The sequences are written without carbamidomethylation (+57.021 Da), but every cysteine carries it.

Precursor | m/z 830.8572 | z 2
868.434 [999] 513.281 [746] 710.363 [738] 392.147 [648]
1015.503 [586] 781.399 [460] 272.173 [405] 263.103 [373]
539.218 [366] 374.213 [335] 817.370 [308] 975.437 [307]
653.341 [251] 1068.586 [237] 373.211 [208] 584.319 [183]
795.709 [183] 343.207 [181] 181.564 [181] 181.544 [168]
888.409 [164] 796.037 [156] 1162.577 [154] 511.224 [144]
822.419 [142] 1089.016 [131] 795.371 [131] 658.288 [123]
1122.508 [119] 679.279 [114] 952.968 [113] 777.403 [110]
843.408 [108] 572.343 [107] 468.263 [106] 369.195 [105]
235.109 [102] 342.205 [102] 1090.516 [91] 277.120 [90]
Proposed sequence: no peptide assigned
Measured neutral mass: 1659.700 Da

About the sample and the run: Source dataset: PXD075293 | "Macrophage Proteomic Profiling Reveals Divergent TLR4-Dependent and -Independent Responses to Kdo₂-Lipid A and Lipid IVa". The biological source of the sample is Mus musculus. Immortalized mouse bone-marrow-derived macrophages were stimulated with hexa-acylated Kdo2-lipid A or tetra-acylated lipid IVa extracellularly, by transfection, or by Pam3CSK4 priming followed by transfection (non-canonical inflammasome stimulation), and profiled by label-free proteomics. These runs are a pilot comparing acyloxyacyl hydrolase (AOAH) knockout and wild-type macrophages under double stimulation with Kdo2-lipid A. Sample conditions: strain: immortalized bone-marrow-derived macrophages (iBMDM); material: cells; genotype: wild type; treatment: Pam3CSK4 priming then transfected Kdo2-lipid A (double stimulation); time: 6 h priming then 24 h transfection. The digest was prepared with trypsin. Data were collected with HCD fragmentation on LTQ Orbitrap Elite.